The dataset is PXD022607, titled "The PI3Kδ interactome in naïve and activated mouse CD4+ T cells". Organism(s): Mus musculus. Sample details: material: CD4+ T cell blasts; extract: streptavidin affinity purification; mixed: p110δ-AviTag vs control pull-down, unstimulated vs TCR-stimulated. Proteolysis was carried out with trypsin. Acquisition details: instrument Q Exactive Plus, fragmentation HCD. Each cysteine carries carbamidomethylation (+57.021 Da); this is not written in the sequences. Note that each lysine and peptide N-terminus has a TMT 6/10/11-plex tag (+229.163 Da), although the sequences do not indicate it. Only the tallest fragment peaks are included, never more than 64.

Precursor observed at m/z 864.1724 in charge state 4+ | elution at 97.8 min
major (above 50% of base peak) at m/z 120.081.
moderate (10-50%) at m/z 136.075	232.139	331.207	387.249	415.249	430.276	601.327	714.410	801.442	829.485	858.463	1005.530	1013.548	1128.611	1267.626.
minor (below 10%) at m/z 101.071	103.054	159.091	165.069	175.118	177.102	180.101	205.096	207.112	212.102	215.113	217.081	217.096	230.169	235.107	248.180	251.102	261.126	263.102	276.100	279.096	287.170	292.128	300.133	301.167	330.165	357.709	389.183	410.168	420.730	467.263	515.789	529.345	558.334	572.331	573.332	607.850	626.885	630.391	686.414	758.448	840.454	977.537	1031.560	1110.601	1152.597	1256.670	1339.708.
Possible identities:
1) GQWLSGFFDYGSFSEIM[+15.9949]QPW[+15.9949]AQTVVVGR 0.90
Mass error: -2.8 ppm | Bonds covered: 19 of 27 | Taxon: Mus musculus | Neutral mass: 3452.660 Da
Annotation:
  120.081 immonium F
  136.075 immonium Y
  601.327 b3
  1128.611 y10
  858.463 b6
  714.410 b4
  415.249 b2
  232.139 y2
  1013.548 y9-H2O
  1005.530 b7
  430.276 y4
  801.442 b5
  1267.626 b9
  387.249 a2
  331.207 y3
  829.485 y8
  276.100 int(M[+15.9949]Q)
  758.448 y7
  573.332 a3
  630.391 y6
  977.537 a7
  159.091 immonium W
  177.102 int(GF-CO)
  230.169 cleaved tag
  175.118 y1
  251.102 int(DY-CO)
  300.133 int(PW[+15.9949])
  1110.601 y10-H2O
  217.081 int(SE)
  235.107 int(SF)
  686.414 a4
  263.102 int(FD)
  529.345 y5
  292.128 int(SGF)
  410.168 int(FFD)
  1256.670 y11
  1031.560 y9
  389.183 int(IM[+15.9949]Q)
  207.112 int(SF-CO)
  101.071 immonium Q
  1339.708 y12-CH4SO
  261.126 int(IM[+15.9949])
  215.113 y2-NH3
  840.454 b6-H2O
  330.165 int(SEI)
  217.096 int(SF-H2O)
  1152.597 b8
  279.096 int(DY)
  205.096 int(GF)